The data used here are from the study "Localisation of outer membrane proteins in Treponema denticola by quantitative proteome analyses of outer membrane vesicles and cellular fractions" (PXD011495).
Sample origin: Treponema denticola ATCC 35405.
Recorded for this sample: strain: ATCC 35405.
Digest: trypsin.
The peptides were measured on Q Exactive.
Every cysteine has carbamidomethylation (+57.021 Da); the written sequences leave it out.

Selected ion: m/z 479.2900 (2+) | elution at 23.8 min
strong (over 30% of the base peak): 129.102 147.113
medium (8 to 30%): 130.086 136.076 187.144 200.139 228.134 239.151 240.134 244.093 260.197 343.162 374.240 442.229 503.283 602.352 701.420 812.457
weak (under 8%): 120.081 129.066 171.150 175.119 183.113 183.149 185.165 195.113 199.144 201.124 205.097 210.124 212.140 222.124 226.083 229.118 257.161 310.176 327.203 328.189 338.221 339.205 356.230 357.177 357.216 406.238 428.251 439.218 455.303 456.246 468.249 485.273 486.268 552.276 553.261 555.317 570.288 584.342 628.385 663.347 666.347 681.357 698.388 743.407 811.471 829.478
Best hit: KQVVENIK
Estimated probability: 99%
PTMs: none
Calculated mass: 956.5655 Da
Precursor error: -0.0 ppm
Cleavages seen: 7 of 7
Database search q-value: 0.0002
Protein: phosphoenolpyruvate mutase (TDE_1413, Q73MU4)
Protein positions: 56-63
Organism: Treponema denticola
Neutral mass: 956.565 Da
Marked peaks:
- 129.102: y(1)-H2O
- 130.086: y(1)-NH3
- 147.113: y(1)
- 171.150: int. VV-CO
- 199.144: int. VV
- 200.139: int. QV-CO
- 201.124: int. VE-CO
- 226.083: int. EN-H2O
- 228.134: int. QV
- 229.118: int. VE
- 239.151: b(2)-H2O
- 240.134: b(2)-NH3
- 244.093: int. EN
- 257.161: b(2)
- 260.197: y(2)
- 310.176: int. VVE-H2O
- 327.203: int. QVV
- 328.189: int. VVE
- 338.221: b(3)-H2O
- 339.205: b(3)-NH3
- 343.162: int. VEN
- 356.230: b(3)
- 357.177: int. ENI
- 357.216: y(3)-NH3
- 374.240: y(3)
- 406.238: b(7) 2+
- 442.229: int. VVEN
- 455.303: b(4)
- 456.246: int. QVVE
- 485.273: y(4)-H2O
- 503.283: y(4)
- 584.342: b(5)
- 602.352: y(5)
- 681.357: b(6)-NH3
- 698.388: b(6)
- 701.420: y(6)
- 811.471: b(7)
- 812.457: y(7)-NH3
- 829.478: y(7)